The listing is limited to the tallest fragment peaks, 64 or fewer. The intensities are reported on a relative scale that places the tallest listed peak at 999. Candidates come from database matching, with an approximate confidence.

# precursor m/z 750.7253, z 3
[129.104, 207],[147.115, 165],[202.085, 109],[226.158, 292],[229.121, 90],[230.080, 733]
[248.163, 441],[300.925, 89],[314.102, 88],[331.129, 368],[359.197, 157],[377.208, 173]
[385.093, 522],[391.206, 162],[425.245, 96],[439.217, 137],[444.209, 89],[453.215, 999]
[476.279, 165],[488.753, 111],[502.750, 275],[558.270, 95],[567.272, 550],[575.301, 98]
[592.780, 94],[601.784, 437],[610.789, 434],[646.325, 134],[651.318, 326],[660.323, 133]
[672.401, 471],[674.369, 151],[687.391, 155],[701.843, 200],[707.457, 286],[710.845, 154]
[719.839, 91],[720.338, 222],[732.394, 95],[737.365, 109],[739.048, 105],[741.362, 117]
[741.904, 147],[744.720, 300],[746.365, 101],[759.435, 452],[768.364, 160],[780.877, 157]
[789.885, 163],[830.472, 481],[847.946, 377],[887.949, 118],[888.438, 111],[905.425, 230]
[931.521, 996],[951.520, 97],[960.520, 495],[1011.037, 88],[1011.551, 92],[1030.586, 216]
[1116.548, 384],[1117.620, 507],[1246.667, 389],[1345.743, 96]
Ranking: {"NDTPKPN(+0.98)HVESVTASPVVETK": "98%"}
Modified residues: deamidation on N7
Calculated monoisotopic mass: 2249.1176 Da
Bond coverage: 16 of 20
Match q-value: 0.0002
Source protein: Biotin carboxyl carrier protein of acetyl-CoA carboxylase (accB, A0A5F0ME15)
Residues: 35-55
Organism: Carnobacterium divergens
Neutral mass: 2249.154 Da
Peak labels: 129.104 [y1-H2O], 147.115 [y1], 202.085 [a2], 226.158 [internal PK], 229.121 [internal VE], 230.080 [b2], 248.163 [y2], 314.102 [b3-NH3], 331.129 [b3], 359.197 [y3-H2O], 377.208 [y3], 425.245 [internal PVVE], 444.209 [b8-H2O^2+], 453.215 [b8^2+], 476.279 [y4], 502.750 [b9^2+], 558.270 [b10-H2O^2+], 567.272 [b10^2+], 575.301 [internal PKPN(+0.98)H], 601.784 [b11-H2O^2+], 610.789 [b11^2+], 651.318 [b12-H2O^2+], 660.323 [b12^2+], 672.401 [y6], 674.369 [y19^3+], 701.843 [b13-H2O^2+], 710.845 [b13^2+], 737.365 [b14-H2O^2+], 741.904 [y14^2+], 744.720 [parent-H2O^3+], 746.365 [b14^2+], 759.435 [y7], 768.364 [b7], 780.877 [b15-H2O^2+], 789.885 [b15^2+], 830.472 [y8], 847.946 [y16^2+], 887.949 [b17^2+], 905.425 [b8], 931.521 [y9], 951.520 [y18-H2O^2+], 960.520 [y18^2+], 1011.037 [y19^2+], 1030.586 [y10], 1117.620 [y11], 1246.667 [y12], 1345.743 [y13]

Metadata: Sample details: material: bacterial cells; medium: meat simulation medium; time: exponential growth phase. Proteins were digested with trypsin. Mass spectrometer: Q Exactive HF-X. Fragmentation method: HCD.